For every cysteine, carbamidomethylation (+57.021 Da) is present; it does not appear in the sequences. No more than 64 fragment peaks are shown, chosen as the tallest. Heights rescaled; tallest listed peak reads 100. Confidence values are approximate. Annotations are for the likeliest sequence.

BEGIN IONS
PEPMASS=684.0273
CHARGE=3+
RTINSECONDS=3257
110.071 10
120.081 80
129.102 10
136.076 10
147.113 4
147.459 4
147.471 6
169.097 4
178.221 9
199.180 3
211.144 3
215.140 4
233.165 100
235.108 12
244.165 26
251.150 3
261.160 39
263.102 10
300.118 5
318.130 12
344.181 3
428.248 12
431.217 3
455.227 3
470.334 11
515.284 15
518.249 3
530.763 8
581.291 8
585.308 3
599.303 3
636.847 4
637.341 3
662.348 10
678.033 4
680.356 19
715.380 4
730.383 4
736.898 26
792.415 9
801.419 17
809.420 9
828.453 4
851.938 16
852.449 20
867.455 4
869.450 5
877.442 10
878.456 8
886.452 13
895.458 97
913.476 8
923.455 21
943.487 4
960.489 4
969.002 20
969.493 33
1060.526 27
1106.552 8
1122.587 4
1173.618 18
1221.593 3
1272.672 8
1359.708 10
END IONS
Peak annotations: 147.113 = y1 +K, 244.165 = y2 +P, 428.248 = y4 +PS, 515.284 = y5 +S, 662.348 = y6 +F, 809.420 = y7 +F, 923.455 = y8 +N, 1060.526 = y9 +H, 530.763 = y9^2+, 1173.618 = y10 +L, 1272.672 = y11 +V, 636.847 = y11^2+, 1359.708 = y12 +S, 680.356 = y12^2+, 736.898 = y13^2+ +L, 801.419 = y14^2+ +E, 851.938 = y15^2+ +T, 895.458 = y16^2+ +S, 969.002 = y17^2+ +F, 261.160 = b2 +LF, 129.102 = y1-18, 886.452 = y16-18^2+, 960.489 = y17-17^2+, 943.487 = b17-18^2+, 233.165 = a2, 678.033 = precursor-18^3+, 235.108 = int FS, 251.150 = int LH, 300.118 = int STE-18, 318.130 = int STE, 344.181 = int TEL, 431.217 = int STEL, 110.071 = imm. H, 120.081 = imm. F, 637.341 = y11^2+ 13C, 852.449 = y15^2+ 13C, 969.493 = y17^2+ 13C
Candidate: LFSTELSVLHNFFSPSPK
P(correct): 99%
Molecular formula: C97H144N22O27 | Mass error: +1.4 ppm | Share of listed intensity explained: 82% | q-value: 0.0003 | Neutral mass: 2049.060 Da

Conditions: Conditions of this sample: run type: standard; material: synthetic tryptic peptide pool. Spectra were recorded on Orbitrap Fusion ETD using HCD fragmentation. Source: synthetic peptides.